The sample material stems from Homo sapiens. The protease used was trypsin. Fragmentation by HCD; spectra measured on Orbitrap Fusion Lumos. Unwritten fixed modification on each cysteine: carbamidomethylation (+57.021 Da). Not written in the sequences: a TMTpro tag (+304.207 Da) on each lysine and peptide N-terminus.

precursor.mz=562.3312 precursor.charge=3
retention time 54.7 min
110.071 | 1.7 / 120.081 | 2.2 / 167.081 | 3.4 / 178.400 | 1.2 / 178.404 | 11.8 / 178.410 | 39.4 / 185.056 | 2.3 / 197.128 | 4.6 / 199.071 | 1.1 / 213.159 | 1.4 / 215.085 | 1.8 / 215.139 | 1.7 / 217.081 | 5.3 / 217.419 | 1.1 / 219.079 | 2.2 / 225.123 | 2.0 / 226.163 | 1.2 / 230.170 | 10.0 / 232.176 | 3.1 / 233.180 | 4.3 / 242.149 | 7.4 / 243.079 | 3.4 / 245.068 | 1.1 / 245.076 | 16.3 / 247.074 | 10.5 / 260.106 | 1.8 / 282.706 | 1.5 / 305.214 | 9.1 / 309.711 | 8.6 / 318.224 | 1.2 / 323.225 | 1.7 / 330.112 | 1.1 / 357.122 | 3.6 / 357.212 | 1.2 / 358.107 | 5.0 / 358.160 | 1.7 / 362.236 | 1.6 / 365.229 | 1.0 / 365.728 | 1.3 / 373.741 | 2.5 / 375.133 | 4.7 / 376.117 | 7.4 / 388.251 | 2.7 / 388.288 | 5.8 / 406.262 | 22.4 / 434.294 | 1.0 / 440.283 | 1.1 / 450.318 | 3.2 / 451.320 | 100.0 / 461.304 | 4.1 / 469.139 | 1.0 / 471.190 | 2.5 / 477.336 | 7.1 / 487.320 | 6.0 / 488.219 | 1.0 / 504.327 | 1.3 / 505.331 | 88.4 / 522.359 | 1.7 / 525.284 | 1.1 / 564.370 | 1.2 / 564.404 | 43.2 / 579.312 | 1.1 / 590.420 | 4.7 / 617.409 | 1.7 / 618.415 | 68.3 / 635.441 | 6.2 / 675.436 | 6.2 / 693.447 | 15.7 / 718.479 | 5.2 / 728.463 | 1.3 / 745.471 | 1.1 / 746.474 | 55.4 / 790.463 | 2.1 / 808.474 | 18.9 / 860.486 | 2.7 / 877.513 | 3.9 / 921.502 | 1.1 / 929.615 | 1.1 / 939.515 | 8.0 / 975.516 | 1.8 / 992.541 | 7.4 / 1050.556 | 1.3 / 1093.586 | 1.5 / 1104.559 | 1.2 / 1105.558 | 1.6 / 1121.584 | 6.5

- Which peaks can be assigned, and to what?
  213.159 (VL internal), 217.081 (DE-CO internal), 219.079 (MD-CO internal), 226.163 (y1++), 242.149 (LQ internal), 245.076 (DE internal), 247.074 (MD internal), 260.106 (QM internal), 282.706 (y2++), 305.214 (tag ion), 358.107 (MDE-H2O internal), 358.160 (DEL internal), 375.133 (QMD internal), 376.117 (MDE internal), 406.262 (b1), 434.294 (y1-NH3), 451.320 (y1), 477.336 (a2), 487.320 (b2-H2O), 488.219 (LQMD internal), 505.331 (b2), 525.284 (y6-H2O++), 564.404 (y2), 590.420 (a3), 618.415 (b3), 675.436 (y3-H2O), 693.447 (y3), 718.479 (a4), 728.463 (b4-H2O), 746.474 (b4), 790.463 (y4-H2O), 808.474 (y4), 860.486 (b5-NH3), 877.513 (b5), 921.502 (y5-H2O), 939.515 (y5), 975.516 (b6-NH3), 992.541 (b6), 1050.556 (y6-NH3), 1093.586 (a7), 1104.559 (b7-NH3), 1121.584 (b7)

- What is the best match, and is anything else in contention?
  TVLQMDELK
Conf.: very strong

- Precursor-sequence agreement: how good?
  Error -0.5 ppm vs. calculated m/z 562.3315.

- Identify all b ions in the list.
  b1, b2, b3, b4, b5, b6 and b7.

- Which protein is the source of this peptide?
  Exosome RNA helicase MTR4 (MTREX, P42285), residues 844 to 852.